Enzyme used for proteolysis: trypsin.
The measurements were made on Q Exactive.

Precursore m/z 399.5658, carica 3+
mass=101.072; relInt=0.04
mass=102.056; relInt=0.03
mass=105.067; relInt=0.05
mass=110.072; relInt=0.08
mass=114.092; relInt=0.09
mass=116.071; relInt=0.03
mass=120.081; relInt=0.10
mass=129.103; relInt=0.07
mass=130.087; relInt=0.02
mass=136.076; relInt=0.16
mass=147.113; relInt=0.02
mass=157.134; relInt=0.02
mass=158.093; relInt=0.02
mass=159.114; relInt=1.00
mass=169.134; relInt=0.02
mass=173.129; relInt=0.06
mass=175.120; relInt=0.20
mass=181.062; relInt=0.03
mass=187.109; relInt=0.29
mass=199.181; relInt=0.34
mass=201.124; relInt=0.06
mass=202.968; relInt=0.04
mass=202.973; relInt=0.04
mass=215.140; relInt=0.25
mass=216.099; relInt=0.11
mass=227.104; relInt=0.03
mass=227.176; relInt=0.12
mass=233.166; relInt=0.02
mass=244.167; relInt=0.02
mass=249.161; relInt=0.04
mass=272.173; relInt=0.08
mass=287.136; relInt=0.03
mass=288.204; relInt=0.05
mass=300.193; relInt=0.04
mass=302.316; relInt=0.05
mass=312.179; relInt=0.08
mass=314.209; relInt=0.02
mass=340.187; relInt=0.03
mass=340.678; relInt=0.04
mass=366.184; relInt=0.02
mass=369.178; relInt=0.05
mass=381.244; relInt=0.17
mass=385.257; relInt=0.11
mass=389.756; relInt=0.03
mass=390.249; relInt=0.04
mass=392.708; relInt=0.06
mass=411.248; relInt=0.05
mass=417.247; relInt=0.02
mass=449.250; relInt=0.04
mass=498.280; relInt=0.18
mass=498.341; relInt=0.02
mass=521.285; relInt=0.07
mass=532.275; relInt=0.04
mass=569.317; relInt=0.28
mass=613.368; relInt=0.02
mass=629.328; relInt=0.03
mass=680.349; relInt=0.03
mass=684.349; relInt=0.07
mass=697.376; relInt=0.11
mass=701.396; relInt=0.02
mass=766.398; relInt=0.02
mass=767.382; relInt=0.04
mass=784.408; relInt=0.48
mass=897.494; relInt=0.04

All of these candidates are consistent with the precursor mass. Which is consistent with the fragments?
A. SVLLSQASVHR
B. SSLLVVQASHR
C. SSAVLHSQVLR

Candidate A: SVLLSQASVHR.

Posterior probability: 99%
Identified fragments: a2 159.114; y7 784.408; internal LL-CO 199.181; b2 187.109; y5 569.317; y1 175.120; y4 498.280; internal LL 227.176; y6 697.376; internal SQ 216.099; imm H 110.072; y2 312.179; internal LS 201.124; internal LS-CO 173.129; y7(2+) 392.708; y3 411.248; imm Q 101.072; b3 300.193; y6-NH3(2+) 340.678; y8 897.494; y7-NH3 767.382; y8(2+) 449.250; internal SQA 287.136; y6-NH3 680.349; y6-H2O(2+) 340.187; internal LLS 314.209; y1-NH3 158.093; y7-H2O 766.398